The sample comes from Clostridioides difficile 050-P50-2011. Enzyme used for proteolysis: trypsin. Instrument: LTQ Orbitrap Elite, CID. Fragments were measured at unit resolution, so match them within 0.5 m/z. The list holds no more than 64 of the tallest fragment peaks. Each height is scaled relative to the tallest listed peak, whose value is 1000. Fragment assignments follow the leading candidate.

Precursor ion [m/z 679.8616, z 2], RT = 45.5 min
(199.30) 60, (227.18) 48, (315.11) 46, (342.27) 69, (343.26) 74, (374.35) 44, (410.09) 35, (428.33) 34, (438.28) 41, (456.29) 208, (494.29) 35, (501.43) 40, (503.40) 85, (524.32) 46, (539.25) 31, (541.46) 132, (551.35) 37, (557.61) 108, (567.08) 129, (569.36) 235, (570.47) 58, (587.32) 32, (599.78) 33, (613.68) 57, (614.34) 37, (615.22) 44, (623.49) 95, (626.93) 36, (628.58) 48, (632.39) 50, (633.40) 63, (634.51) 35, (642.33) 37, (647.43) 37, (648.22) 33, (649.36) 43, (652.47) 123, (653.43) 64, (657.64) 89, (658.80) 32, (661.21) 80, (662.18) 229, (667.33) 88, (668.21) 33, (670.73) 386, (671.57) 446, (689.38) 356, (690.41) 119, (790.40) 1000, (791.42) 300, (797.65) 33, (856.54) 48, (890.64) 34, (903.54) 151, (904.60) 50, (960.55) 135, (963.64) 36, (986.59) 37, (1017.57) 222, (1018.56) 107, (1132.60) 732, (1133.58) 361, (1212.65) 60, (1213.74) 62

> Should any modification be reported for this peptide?
No, none.

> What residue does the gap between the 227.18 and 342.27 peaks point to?
The spacing comes out at 115.09. That corresponds to aspartate (D), residue mass 115.03.

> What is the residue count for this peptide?
It contains 13 residues.

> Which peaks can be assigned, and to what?
790.40 [y(7)] | 1132.60 [y(11)] | 670.73 [precursor-H2O^2] | 1133.58 [y(11) iso1] | 689.38 [y(6)] | 791.42 [y(7) iso1] | 569.36 [b(6)] | 1017.57 [y(10)] | 456.29 [b(5)] | 903.54 [y(8)] | 960.55 [y(9)] | 567.08 [y(11)^2] | 652.47 [b(7)-H2O] | 690.41 [y(6) iso1] | 1018.56 [y(10) iso1] | 623.49 [y(12)^2] | 503.40 [y(4)] | 342.27 [b(3)] | 653.43 [b(7)-H2O iso1] | 199.30 [a(2)] | 1212.65 [b(12)] | 570.47 [b(6) iso1] | 632.39 [y(5)] | 904.60 [y(8) iso1] | 856.54 [b(9)] | 227.18 [b(2)] | 374.35 [y(3)] | 438.28 [b(5)-H2O] | 551.35 [b(6)-H2O] | 428.33 [a(5)]

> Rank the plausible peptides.
* LIDGGITGEENIK: 0.99

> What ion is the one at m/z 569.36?
Peak m/z 569.36 -> b(6): the first 6 residues (LIDGGI), charge 1+.